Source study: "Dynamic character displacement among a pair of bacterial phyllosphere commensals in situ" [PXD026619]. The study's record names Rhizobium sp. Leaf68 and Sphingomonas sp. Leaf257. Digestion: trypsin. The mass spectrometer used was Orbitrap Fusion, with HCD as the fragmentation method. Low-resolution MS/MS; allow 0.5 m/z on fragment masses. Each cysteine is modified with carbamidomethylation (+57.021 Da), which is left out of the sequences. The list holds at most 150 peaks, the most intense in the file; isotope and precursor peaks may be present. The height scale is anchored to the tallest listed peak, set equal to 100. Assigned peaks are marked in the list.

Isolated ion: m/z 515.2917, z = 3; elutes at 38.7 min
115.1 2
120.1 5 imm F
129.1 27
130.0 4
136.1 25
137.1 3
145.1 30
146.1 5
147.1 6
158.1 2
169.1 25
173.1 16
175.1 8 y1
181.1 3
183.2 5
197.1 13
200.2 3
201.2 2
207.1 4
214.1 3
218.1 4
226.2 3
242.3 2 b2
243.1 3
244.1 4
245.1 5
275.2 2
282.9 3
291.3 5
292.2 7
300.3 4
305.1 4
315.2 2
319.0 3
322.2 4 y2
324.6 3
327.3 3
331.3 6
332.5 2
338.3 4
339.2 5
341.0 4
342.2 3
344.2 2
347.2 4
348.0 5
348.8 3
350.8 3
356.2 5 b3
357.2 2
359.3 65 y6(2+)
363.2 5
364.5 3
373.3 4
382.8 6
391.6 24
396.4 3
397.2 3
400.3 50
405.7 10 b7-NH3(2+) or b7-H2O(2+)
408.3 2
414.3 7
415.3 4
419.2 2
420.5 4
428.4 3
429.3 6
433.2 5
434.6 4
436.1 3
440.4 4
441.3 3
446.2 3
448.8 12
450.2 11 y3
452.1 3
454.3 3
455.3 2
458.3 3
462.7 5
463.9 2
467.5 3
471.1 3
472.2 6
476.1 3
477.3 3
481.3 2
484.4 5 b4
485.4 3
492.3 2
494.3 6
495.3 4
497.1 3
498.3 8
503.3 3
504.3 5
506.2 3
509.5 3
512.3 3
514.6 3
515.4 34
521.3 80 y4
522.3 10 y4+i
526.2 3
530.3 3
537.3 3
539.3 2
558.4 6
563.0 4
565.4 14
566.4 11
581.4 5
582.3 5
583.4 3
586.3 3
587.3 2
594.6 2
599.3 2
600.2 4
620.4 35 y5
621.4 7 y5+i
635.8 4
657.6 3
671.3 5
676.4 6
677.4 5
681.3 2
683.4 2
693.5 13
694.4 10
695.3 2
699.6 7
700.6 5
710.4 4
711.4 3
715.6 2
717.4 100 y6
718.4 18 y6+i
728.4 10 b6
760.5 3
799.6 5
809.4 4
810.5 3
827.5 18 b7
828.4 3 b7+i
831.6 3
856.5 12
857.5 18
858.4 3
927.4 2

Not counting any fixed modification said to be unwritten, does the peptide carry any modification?
No, none.

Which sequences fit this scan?
KLNKDEVPVAQFR
Estimated confidence: 0.99
Lower-ranked matches: none

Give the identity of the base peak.
The annotation at m/z 717.4 is y6, which stands for the last 6 residues (PVAQFR), charge 1+.

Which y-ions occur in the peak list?
y1, y2, y3, y4, y5 and y6.

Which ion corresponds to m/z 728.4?
m/z 728.4 is assigned as b6, that is, the first 6 residues (KLNKDE), charge 1+.

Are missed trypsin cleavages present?
Uncut after K1 and K4; total 2.